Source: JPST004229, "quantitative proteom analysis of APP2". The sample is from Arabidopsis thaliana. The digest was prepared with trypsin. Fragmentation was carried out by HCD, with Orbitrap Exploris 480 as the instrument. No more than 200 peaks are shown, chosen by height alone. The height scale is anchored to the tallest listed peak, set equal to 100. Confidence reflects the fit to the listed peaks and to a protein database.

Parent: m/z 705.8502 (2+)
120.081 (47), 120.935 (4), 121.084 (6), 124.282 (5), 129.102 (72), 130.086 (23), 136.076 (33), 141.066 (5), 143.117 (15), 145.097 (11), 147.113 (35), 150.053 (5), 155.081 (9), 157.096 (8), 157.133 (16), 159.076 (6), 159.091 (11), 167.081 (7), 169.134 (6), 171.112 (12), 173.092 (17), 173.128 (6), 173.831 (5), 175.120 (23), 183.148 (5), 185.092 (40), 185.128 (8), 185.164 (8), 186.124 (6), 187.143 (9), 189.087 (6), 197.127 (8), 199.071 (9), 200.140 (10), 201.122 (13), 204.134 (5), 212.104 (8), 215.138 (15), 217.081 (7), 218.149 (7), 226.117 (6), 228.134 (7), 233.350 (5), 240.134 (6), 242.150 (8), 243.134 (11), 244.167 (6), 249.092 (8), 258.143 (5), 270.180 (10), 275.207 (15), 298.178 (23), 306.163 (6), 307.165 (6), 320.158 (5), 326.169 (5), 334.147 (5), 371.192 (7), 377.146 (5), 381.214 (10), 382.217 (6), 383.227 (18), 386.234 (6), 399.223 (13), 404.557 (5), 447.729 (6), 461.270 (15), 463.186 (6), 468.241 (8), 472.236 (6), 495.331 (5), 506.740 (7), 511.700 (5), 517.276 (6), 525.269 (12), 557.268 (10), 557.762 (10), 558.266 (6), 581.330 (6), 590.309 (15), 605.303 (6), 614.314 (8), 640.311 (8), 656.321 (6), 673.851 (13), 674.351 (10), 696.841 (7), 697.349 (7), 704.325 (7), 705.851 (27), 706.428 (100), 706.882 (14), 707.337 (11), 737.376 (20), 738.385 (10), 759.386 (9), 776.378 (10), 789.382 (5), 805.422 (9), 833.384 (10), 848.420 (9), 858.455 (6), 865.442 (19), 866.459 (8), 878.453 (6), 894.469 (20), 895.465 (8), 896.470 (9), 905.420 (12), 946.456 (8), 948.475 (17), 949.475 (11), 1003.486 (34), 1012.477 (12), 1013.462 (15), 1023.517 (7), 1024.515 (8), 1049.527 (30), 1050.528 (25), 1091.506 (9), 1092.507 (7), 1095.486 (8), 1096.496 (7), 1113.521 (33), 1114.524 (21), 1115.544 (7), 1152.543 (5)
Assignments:
147.113,y1 +K
275.207,y2 +K
461.270,y4 +GE
590.309,y5 +E
737.376,y6 +F
865.442,y7 +Q
1012.477,y8 +M(+15.99)
506.740,y8 2+
1113.521,y9 +T
557.268,y9 2+
185.092,b2 +(+42.01)-AA
298.178,b3 +L
399.223,b4 +T
129.102,y1-H2O
130.086,y1-NH3
386.234,y3-H2O
848.420,y7-NH3
948.475,y8-CH4SO
1049.527,y9-CH4SO
525.269,y9-CH4SO 2+
605.303,y10-NH3 2+
640.311,y11-H2O 2+
167.081,b2-H2O
381.214,b4-H2O
157.096,a2
270.180,a3
673.851,p-CH4SO 2+
696.841,p-H2O 2+
705.851,p 2+
377.146,internal TM(+15.99)Q
120.081,immonium F
121.084,immonium F isotope
674.351,p-CH4SO 2+ isotope
697.349,p-H2O 2+ isotope
738.385,y6 isotope
949.475,y8-CH4SO isotope
1050.528,y9-CH4SO isotope
1114.524,y9 isotope
Candidate peptides:
* (+42.01)-AALTM(+15.99)QFEGEKK	99%
Theoretical neutral mass: 1409.6861 Da
Intensity explained: 43%
Precursor neutral mass: 1409.686 Da
Residues whose order the peaks leave open: A1-A2, G9-E10